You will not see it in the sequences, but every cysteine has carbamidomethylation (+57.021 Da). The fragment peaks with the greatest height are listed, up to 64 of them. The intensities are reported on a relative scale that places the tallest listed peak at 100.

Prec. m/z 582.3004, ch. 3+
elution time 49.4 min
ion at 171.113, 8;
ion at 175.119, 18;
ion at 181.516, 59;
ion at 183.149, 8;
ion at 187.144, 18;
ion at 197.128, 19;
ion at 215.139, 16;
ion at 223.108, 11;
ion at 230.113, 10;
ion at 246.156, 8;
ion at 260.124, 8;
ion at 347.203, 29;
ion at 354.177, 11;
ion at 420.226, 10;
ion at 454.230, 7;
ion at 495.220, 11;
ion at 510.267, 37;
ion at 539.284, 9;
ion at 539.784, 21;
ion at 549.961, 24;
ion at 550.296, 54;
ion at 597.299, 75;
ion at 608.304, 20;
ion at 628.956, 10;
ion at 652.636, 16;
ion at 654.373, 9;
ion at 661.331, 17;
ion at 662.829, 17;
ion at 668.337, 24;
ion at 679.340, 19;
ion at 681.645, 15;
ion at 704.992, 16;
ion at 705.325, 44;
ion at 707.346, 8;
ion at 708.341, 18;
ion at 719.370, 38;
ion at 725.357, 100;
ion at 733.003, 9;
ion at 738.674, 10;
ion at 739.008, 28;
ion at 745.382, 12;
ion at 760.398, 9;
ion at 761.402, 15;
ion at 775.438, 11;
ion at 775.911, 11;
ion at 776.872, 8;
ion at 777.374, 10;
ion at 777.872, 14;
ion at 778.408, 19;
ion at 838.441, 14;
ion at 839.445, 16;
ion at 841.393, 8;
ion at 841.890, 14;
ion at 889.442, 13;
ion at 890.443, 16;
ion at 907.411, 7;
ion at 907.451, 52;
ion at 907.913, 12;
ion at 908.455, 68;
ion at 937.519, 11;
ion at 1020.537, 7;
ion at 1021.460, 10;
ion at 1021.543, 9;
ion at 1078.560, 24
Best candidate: ELDHLAVELGASYTAR
Match confidence: 99%
Elemental formula: C76H121N21O26; Bonds covered: 12 of 15; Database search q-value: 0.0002; Precursor neutral mass: 1743.879 Da; Stretches of unproven order: E1-H4
Explained peaks:
ion at 171.113, 8 int AV;
ion at 175.119, 18 y1;
ion at 181.516, 59 unknown;
ion at 183.149, 8 unknown;
ion at 187.144, 18 unknown;
ion at 197.128, 19 unknown;
ion at 215.139, 16 a2;
ion at 223.108, 11 unknown;
ion at 230.113, 10 unknown;
ion at 246.156, 8 y2;
ion at 260.124, 8 unknown;
ion at 347.203, 29 y3;
ion at 354.177, 11 y7-H2O++;
ion at 420.226, 10 unknown;
ion at 454.230, 7 b8++;
ion at 495.220, 11 b4;
ion at 510.267, 37 y4;
ion at 539.284, 9 b10++;
ion at 539.784, 21 unknown;
ion at 549.961, 24 unknown;
ion at 550.296, 54 unknown;
ion at 597.299, 75 y5;
ion at 608.304, 20 b5;
ion at 628.956, 10 unknown;
ion at 652.636, 16 unknown;
ion at 654.373, 9 unknown;
ion at 661.331, 17 b6-H2O;
ion at 662.829, 17 unknown;
ion at 668.337, 24 y6;
ion at 679.340, 19 b6;
ion at 681.645, 15 unknown;
ion at 704.992, 16 unknown;
ion at 705.325, 44 unknown;
ion at 707.346, 8 y7-H2O;
ion at 708.341, 18 unknown;
ion at 719.370, 38 unknown;
ion at 725.357, 100 y7;
ion at 733.003, 9 unknown;
ion at 738.674, 10 unknown;
ion at 739.008, 28 unknown;
ion at 745.382, 12 unknown;
ion at 760.398, 9 b7-H2O;
ion at 761.402, 15 unknown;
ion at 775.438, 11 unknown;
ion at 775.911, 11 unknown;
ion at 776.872, 8 unknown;
ion at 777.374, 10 unknown;
ion at 777.872, 14 unknown;
ion at 778.408, 19 b7;
ion at 838.441, 14 y8;
ion at 839.445, 16 unknown;
ion at 841.393, 8 unknown;
ion at 841.890, 14 unknown;
ion at 889.442, 13 b8-H2O;
ion at 890.443, 16 unknown;
ion at 907.411, 7 unknown;
ion at 907.451, 52 b8;
ion at 907.913, 12 unknown;
ion at 908.455, 68 unknown;
ion at 937.519, 11 unknown;
ion at 1020.537, 7 b9;
ion at 1021.460, 10 unknown;
ion at 1021.543, 9 b9 13C;
ion at 1078.560, 24 unknown

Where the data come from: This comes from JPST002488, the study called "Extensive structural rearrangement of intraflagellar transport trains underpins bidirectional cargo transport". The sample material stems from Chlamydomonas reinhardtii. Experimental condition: strain: CC-4422 (dhc1b-3, mt+); genotype: dhc1b-3 temperature-sensitive dynein-2 heavy chain mutant; material: cilia; treatment: 34 °C for 10 hours, in situ DSSO cross-linking; medium: Tris-acetate-phosphate (TAP); extract: DSSO cross-linked peptides, size exclusion chromatography fraction; fraction: SEC C4. The protease used was trypsin. Recorded on Orbitrap Eclipse.